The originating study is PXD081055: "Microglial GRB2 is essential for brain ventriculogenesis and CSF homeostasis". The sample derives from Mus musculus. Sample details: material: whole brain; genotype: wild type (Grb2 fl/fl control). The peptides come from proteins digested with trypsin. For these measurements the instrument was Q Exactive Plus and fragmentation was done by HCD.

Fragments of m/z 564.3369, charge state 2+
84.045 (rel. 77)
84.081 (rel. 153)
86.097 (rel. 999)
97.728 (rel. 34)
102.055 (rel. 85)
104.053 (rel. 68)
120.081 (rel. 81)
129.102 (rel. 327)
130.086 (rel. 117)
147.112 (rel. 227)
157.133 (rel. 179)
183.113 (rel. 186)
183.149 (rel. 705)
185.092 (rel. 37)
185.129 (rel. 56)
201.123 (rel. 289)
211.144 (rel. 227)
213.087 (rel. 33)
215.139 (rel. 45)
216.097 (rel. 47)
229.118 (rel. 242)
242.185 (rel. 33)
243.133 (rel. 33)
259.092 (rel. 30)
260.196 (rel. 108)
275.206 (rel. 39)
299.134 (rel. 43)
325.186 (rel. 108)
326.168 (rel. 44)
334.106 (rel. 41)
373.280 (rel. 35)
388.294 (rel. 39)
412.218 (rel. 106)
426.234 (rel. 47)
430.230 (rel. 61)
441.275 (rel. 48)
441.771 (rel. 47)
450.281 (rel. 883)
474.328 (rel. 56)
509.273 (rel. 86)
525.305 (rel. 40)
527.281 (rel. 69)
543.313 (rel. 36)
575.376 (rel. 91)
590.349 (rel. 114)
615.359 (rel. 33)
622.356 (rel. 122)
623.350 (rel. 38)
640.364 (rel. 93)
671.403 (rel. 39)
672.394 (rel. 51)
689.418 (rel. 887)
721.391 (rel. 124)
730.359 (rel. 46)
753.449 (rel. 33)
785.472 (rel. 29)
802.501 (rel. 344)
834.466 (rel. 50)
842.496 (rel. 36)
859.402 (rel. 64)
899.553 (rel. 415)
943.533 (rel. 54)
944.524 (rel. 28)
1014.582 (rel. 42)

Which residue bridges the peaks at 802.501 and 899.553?
The interval measures 97.052 and matches proline (P), residue mass 97.053.

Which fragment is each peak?
84.081 (imm(K-NH3)) | 86.097 (imm(L/I)) | 129.102 (y1-H2O) | 130.086 (y1-NH3) | 147.112 (y1) | 183.149 (int(PI-CO)) | 185.092 (int(DP-CO)) | 201.123 (a2) | 211.144 (int(PI)) | 213.087 (int(DP)) | 215.139 (int(TL)) | 216.097 (int(NT)) | 229.118 (b2) | 242.185 (y2-H2O) | 260.196 (y2) | 325.186 (int(PIN)) | 326.168 (b3) | 373.280 (y3) | 426.234 (int(PINT)) | 430.230 (int(INTT)) | 441.275 (y8-H2O²⁺) | 441.771 (y8-NH3²⁺) | 450.281 (y8²⁺) | 474.328 (y4) | 527.281 (int(PINTT)) | 575.376 (y5) | 640.364 (int(PINTTL)) | 671.403 (y6-H2O) | 672.394 (y6-NH3) | 689.418 (y6) | 785.472 (y7-NH3) | 802.501 (y7) | 899.553 (y8) | 1014.582 (y9)

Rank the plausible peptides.
LDPINTTLLK, probability 99%